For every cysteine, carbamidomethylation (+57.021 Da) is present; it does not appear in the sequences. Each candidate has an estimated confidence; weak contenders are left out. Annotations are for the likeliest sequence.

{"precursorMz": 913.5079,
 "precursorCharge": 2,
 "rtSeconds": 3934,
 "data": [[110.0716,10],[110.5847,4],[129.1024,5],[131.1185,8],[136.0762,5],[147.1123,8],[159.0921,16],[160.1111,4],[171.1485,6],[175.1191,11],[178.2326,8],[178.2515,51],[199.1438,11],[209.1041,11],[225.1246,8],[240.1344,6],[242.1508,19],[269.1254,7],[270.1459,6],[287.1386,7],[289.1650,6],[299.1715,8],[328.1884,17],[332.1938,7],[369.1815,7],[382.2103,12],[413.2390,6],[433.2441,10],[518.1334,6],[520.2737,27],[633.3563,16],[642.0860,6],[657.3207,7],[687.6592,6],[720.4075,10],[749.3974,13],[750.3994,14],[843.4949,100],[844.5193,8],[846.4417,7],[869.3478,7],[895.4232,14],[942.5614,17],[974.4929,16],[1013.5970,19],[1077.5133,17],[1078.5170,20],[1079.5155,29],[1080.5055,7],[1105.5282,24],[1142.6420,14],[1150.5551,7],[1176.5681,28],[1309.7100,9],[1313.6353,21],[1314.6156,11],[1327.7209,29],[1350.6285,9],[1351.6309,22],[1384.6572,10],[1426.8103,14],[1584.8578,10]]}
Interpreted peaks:
- y8, 843.4949
- y13, 1327.7209
- y5, 520.2737
- y10, 1013.5970
- b2, 242.1508
- y9, 942.5614
- y6, 633.3563
- y11, 1142.6420
- b4-H2O, 382.2103
- y16, 1584.8578
- y4, 433.2441
- y13-H2O, 1309.7100
- y1, 147.1123
- b3, 299.1715
- b2-NH3, 225.1246
- y3, 332.1938
- y1-H2O, 129.1024
Suggested sequence: LQGTVGQEAVPLLSTGQK
Confidence: very high
PTMs: none
Chemical formula: C79H136N22O27
Calculated mass: 1824.9945 Da
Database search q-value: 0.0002
Residues the ladder does not order: L1-Q2, T4-V5, G6-Q7, P11-L12, G16-Q17

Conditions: Source species: Moorella thermoacetica ATCC 39073. Sample details: strain: ATCC 39073. The digestion used trypsin. Fragment spectra were generated by HCD and measured on Orbitrap Fusion Lumos.